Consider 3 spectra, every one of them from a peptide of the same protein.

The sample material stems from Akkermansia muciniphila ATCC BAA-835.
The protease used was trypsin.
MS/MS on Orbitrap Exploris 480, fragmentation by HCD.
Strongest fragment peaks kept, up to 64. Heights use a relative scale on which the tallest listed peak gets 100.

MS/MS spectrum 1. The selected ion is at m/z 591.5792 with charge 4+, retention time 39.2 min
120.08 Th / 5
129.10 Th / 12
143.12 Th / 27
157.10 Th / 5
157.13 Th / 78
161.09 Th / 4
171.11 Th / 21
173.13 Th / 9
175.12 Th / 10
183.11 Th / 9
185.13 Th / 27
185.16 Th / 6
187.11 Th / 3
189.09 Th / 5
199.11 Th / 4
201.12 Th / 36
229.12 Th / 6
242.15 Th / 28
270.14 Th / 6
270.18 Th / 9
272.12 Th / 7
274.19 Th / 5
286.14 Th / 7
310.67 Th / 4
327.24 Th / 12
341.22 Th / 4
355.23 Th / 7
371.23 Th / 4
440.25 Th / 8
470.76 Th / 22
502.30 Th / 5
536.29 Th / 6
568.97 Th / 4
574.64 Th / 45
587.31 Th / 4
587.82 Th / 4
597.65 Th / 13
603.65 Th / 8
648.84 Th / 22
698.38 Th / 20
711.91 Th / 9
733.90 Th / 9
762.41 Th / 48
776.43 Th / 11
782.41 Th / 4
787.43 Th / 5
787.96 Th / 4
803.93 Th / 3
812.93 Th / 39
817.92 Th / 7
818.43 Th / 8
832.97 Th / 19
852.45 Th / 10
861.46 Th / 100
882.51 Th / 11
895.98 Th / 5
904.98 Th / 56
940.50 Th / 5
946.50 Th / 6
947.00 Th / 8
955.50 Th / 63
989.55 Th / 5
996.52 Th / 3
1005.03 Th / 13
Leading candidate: AIGIVTSPTGAVIQDMRHVLER [99%]
Peak labels:
- 175.12: y1
- 470.76: y7²⁺
- 648.84: y10²⁺
- 698.38: y11²⁺
- 733.90: y12²⁺
- 762.41: y13²⁺
- 812.93: y14²⁺
- 861.46: y15²⁺
- 574.64: y15³⁺
- 904.98: y16²⁺
- 603.65: y16³⁺
- 955.50: y17²⁺
- 1005.03: y18²⁺
- 185.13: b2
- 242.15: b3
- 355.23: b4
- 803.93: y14-H2O²⁺
- 852.45: y15-H2O²⁺
- 895.98: y16-H2O²⁺
- 946.50: y17-H2O²⁺
- 996.52: y18-NH3²⁺
- 157.13: a2
- 327.24: a4
- 143.12: int IG-CO
- 161.09: int TS-CO
- 171.11: int IG
- 173.13: int VT-CO
- 183.11: int VT-H2O
- 189.09: int TS
- 199.11: int PT
- 201.12: int VT
- 270.18: int GIV
- 286.14: int TSP
- 341.22: int VIQ
- 371.23: int GIVT
- 947.00: y17-H2O²⁺ isotope

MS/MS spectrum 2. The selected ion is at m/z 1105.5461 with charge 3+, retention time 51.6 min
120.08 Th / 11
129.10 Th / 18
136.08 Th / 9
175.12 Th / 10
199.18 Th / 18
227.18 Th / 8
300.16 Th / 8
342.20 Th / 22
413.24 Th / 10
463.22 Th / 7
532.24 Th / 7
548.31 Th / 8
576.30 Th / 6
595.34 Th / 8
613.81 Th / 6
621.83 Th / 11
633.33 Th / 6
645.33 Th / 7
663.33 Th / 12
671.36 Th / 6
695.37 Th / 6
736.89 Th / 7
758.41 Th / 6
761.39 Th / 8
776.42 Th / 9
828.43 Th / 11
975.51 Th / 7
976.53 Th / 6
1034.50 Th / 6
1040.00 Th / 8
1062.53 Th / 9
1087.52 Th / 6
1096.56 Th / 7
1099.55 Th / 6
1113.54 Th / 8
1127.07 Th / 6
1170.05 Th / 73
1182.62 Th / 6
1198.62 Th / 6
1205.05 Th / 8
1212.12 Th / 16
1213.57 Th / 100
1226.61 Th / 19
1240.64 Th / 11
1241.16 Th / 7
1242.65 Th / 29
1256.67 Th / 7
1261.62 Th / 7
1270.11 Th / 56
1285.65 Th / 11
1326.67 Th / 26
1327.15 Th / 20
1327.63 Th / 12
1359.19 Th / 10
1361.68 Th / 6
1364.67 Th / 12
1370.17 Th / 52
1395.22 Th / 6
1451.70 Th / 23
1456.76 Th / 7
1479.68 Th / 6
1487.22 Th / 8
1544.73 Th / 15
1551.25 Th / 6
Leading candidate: LLDAYSLLSPYSQRLDDMEETLQNAATTR [99%]
Peak labels:
- 175.12: y1
- 633.33: y6
- 761.39: y7
- 1364.67: y12
- 1479.68: y13
- 1040.00: y18²⁺
- 1170.05: y20²⁺
- 1213.57: y21²⁺
- 1270.11: y22²⁺
- 1370.17: y24²⁺
- 1451.70: y25²⁺
- 1487.22: y26²⁺
- 1544.73: y27²⁺
- 227.18: b2
- 342.20: b3
- 413.24: b4
- 576.30: b5
- 663.33: b6
- 776.42: b7
- 976.53: b9
- 1205.05: y21-NH3²⁺
- 645.33: b6-H2O
- 758.41: b7-H2O
- 199.18: a2
- 548.31: a5
- 1099.55: precursor-H2O³⁺
- 300.16: int LDA
- 463.22: int LDAY
- 136.08: Imm-Y

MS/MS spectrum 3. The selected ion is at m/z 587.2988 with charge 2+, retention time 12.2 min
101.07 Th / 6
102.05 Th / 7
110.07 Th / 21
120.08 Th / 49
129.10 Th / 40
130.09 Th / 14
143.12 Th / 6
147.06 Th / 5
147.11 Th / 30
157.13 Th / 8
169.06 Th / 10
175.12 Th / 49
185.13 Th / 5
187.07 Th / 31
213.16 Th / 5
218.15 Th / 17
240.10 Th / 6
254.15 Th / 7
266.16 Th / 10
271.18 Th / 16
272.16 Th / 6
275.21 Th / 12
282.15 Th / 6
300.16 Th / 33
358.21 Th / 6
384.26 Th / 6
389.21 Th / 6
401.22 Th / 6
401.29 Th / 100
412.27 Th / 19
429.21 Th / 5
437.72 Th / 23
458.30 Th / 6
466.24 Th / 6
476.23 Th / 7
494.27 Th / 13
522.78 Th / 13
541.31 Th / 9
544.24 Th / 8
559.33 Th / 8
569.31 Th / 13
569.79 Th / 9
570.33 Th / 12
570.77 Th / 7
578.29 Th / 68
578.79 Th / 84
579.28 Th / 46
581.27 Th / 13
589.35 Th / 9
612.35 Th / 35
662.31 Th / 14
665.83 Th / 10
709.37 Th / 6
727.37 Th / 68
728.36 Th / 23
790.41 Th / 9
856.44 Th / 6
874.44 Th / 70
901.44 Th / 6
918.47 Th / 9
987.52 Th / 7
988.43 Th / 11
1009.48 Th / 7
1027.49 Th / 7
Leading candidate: EGLFDAEHKK [99%]
Peak labels:
- 147.11: y1
- 275.21: y2
- 412.27: y3
- 541.31: y4
- 612.35: y5
- 727.37: y6
- 874.44: y7
- 437.72: y7²⁺
- 987.52: y8
- 494.27: y8²⁺
- 522.78: y9²⁺
- 187.07: b2
- 300.16: b3
- 1027.49: b9
- 129.10: y1-H2O
- 130.09: y1-NH3
- 709.37: y6-H2O
- 169.06: b2-H2O
- 282.15: b3-H2O
- 429.21: b4-H2O
- 544.24: b5-H2O
- 1009.48: b9-H2O
- 102.05: a1
- 272.16: a3
- 578.29: precursor-H2O²⁺
- 266.16: int HK
- 466.24: int AEHK
- 110.07: Imm-H
- 120.08: Imm-F
- 578.79: precursor-H2O²⁺ isotope

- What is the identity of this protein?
  Exodeoxyribonuclease 7 large subunit (xseA, B2UMI1).

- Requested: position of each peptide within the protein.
  EGLFDAEHKK (128-137), AIGIVTSPTGAVIQDMRHVLER (145-166), LLDAYSLLSPYSQRLDDMEETLQNAATTR (313-341).

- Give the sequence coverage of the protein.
  They cover 61 of 454 residues (13%).